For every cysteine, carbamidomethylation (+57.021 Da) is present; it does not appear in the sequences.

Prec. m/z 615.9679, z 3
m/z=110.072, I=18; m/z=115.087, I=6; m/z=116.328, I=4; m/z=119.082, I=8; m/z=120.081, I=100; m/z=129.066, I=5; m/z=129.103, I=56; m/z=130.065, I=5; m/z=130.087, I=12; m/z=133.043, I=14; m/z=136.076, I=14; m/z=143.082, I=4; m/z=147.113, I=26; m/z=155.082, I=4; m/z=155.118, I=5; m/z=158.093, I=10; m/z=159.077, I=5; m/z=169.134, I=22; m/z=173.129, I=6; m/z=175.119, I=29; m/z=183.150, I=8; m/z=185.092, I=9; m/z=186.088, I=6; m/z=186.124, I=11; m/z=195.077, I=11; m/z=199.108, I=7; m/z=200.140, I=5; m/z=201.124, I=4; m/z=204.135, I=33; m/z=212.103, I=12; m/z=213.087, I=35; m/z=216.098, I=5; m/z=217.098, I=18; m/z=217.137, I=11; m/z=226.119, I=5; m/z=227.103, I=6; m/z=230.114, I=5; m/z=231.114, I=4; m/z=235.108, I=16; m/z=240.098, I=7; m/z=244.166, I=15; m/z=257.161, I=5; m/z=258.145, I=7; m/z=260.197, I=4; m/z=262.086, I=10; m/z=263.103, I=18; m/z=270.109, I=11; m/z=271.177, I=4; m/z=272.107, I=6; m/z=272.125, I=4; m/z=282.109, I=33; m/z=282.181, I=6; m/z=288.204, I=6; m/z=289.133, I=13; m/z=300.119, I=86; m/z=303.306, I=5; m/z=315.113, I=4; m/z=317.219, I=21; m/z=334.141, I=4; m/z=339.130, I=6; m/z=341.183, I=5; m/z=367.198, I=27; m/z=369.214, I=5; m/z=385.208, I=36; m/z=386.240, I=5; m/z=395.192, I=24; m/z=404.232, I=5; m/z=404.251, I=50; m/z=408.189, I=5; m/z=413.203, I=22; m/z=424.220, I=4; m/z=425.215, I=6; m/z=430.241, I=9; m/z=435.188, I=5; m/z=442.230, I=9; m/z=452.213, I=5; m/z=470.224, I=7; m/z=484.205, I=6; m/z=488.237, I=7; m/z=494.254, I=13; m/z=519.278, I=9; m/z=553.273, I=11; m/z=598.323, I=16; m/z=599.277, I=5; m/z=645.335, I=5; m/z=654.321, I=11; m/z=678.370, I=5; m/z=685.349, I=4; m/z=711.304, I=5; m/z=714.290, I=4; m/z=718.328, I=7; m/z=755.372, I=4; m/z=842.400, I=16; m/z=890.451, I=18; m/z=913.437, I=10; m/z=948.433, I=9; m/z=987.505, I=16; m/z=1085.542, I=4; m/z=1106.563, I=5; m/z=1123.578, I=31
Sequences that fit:
* FDATCKPLASTTQYSR - 0.99
PTMs: only the fixed ones
Chemical formula: C79H124N22O27S
Monoisotopic mass: 1844.8727 Da
Precursor error: +5.0 ppm
Share of listed intensity explained: 24%
Cleavages seen: 11 of 15
Order not fixed by the main ion series: F1-D2, C5-K6, P7-L8, Y14-S15
Matched peaks: 120.081 -> imm F | 133.043 -> imm C(cam) | 136.076 -> imm Y | 158.093 -> y(1)-NH3 | 175.119 -> y(1) | 235.108 -> a(2) | 263.103 -> b(2) | 282.181 -> int. PLA | 334.141 -> b(3) | 369.214 -> int. PLAS | 408.189 -> y(3)-NH3 | 425.215 -> y(3) | 435.188 -> b(4) | 553.273 -> y(4) | 654.321 -> y(5) | 755.372 -> y(6) | 842.400 -> y(7) | 913.437 -> y(8) | 1123.578 -> y(10)

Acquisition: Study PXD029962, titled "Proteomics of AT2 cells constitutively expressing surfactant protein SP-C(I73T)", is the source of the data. Species sampled: Mus musculus. The sample: strain: C57BL/6J; material: isolated lung alveolar type 2 cells; genotype: wild type (WT/CreERT). Enzyme: trypsin. Spectra from Q Exactive HF, fragmentation method HCD.